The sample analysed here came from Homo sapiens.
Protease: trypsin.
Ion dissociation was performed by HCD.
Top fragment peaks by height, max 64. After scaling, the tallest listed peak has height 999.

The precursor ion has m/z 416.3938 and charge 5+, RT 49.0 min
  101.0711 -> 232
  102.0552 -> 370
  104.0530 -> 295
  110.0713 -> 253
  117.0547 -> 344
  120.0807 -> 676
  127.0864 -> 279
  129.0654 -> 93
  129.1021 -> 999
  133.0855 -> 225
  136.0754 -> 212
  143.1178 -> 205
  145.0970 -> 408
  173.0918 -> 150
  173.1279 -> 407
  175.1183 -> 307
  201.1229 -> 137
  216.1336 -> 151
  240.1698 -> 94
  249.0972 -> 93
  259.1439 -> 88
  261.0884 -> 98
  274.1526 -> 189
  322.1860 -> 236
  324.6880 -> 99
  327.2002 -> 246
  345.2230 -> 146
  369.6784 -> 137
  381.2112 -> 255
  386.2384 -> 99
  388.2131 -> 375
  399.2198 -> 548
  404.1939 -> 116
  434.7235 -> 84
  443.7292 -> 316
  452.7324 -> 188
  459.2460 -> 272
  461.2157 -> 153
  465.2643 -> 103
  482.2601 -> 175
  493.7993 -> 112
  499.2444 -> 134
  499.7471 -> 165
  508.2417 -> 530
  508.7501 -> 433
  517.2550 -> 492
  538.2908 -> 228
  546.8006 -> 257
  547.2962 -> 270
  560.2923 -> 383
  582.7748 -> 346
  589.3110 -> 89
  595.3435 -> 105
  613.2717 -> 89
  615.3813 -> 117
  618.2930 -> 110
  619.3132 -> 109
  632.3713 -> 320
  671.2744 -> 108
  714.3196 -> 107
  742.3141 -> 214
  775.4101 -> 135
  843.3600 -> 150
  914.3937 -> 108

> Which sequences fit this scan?
TAEHFQEAMEESKTHFR (prob. 0.99)

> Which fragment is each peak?
immonium Q (101.07) | immonium E (102.06) | immonium M (104.05) | immonium H (110.07) | immonium F (120.08) | a2 (145.10) | b2 (173.09) | y1 (175.12) | int SK (216.13) | y6+++ (259.14) | int ME (261.09) | y2 (322.19) | y6++ (388.21) | y7-H2O++ (443.73) | y7++ (452.73) | y3 (459.25) | y8++ (517.26) | y4 (560.29) | y9++ (582.77) | y10++ (618.29) | b6 (714.32) | b7 (843.36) | b8 (914.39)

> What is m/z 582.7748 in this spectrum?
The m/z 582.7748 peak is y9++, meaning the last 9 residues (MEESKTHFR), charge 2+.

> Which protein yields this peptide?
45 kDa calcium-binding protein (SDF4, Q9BRK5), residues 131 to 147.

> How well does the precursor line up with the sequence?
The theoretical m/z is 416.3937, which gives an error of +0.1 ppm.

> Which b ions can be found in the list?
b2, b6, b7 and b8.